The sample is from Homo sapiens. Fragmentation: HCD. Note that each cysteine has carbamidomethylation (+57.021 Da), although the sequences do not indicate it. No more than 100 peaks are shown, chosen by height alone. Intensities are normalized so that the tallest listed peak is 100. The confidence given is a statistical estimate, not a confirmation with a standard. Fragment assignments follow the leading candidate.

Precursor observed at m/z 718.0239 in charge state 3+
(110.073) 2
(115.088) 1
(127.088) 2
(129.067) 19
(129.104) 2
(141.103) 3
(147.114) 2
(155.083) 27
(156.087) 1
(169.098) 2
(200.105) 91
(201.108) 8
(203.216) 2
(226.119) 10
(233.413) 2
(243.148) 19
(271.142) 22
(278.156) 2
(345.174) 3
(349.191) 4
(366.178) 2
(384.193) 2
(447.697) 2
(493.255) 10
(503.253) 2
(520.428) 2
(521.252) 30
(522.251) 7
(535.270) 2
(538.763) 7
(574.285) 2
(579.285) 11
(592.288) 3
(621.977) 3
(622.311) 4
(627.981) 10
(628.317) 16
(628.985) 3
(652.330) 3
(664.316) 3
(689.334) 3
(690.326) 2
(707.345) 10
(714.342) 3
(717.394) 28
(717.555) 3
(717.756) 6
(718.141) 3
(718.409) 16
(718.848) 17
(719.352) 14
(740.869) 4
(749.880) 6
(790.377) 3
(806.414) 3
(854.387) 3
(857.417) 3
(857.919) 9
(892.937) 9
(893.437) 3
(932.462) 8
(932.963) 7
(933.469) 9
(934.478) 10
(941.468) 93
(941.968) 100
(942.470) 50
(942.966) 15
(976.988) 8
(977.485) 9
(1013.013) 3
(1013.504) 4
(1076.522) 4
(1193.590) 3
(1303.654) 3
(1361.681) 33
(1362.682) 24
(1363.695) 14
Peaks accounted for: {"147.114": "y1+", "278.156": "y2+", "349.191": "y3+", "579.285": "y5+", "707.345": "y6+", "806.414": "y7+", "934.478": "y9+", "1193.590": "y12+", "1361.681": "y14+", "749.880": "y15++", "857.417": "y17++", "892.937": "y18++", "941.468": "y19++", "976.988": "y20++", "129.067": "b2+", "200.105": "b3+", "271.142": "b4+", "129.104": "y1-H2O+", "689.334": "y6-H2O+", "690.326": "y6-NH3+", "345.174": "y6-H2O++", "740.869": "y15-H2O++", "932.462": "y19-H2O++", "243.148": "a4+", "141.103": "internal-AP-CO", "169.098": "internal-AP", "384.193": "internal-PASQ", "521.252": "internal-PASQH", "110.073": "imm(H)", "201.108": "b3+ M+1", "522.251": "internal-PASQH M+1", "893.437": "y18++ M+1", "932.963": "y19-H2O++ M+1", "933.469": "y19-H2O++ M+2", "941.968": "y19++ M+1", "942.470": "y19++ M+2", "942.966": "y19++ M+3", "977.485": "y20++ M+1", "1362.682": "y14+ M+1", "1363.695": "y14+ M+2"}
Likeliest peptide: GAAAPASQHPATGTGAVQTEAMK
Probability correct: 99%
Could also be: none found
Chemical formula: C89H146N28O32S
Monoisotopic mass: 2151.0379 Da
Intensity explained: 73%
Observed mass: 2151.050 Da
Order taken from the database: G1-A2, S7-Q8, P10-A11, T12-T14, G15-A16, T19-E20